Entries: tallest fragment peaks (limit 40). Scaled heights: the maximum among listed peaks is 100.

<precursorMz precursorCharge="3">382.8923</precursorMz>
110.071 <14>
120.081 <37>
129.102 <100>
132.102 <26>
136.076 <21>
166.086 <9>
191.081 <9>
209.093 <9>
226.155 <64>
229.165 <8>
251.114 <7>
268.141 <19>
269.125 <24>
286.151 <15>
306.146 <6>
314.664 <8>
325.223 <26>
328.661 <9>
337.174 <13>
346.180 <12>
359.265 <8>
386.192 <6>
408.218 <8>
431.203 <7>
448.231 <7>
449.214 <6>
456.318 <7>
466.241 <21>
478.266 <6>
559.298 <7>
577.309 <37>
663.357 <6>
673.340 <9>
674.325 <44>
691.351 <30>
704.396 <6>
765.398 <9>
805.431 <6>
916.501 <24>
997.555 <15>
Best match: ERYKNPKVL
Assignment confidence: firm
Close rivals: none close
Mods: none; Molecular formula: C52H87N15O14; Theoretical neutral mass: 1145.6557 Da; Mass error: -0.5 ppm; Cleavages seen: 7 of 8; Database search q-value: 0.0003; Species: Homo sapiens; Residues the ladder does not order: E1-R2
Fragment assignments: 132.102 -> y1, 136.076 -> imm Y, 226.155 -> PK internal, 268.141 -> b2-H2O, 269.125 -> b2-NH3, 286.151 -> b2, 325.223 -> PKV internal, 337.174 -> b5-H2O(2+), 346.180 -> b5(2+), 359.265 -> y3, 386.192 -> b6-NH3(2+), 431.203 -> b3-H2O, 449.214 -> b3, 456.318 -> y4, 559.298 -> b4-H2O, 577.309 -> b4, 663.357 -> a5, 673.340 -> b5-H2O, 674.325 -> b5-NH3, 691.351 -> b5, 916.501 -> b7, 997.555 -> b8-H2O

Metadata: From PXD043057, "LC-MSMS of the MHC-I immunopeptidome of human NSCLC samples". Derived from Homo sapiens. Frozen tumor tissue homogenized in CHAPS lysis buffer; MHC I complexes immunoprecipitated with W6/32 antibody beads, acid-eluted, peptides desalted on C18 stage tips; label-free nanoLC-MS/MS (C18, positive mode) on Q Exactive HF or Orbitrap Exploris 480. Measurement was carried out with no protease digestion.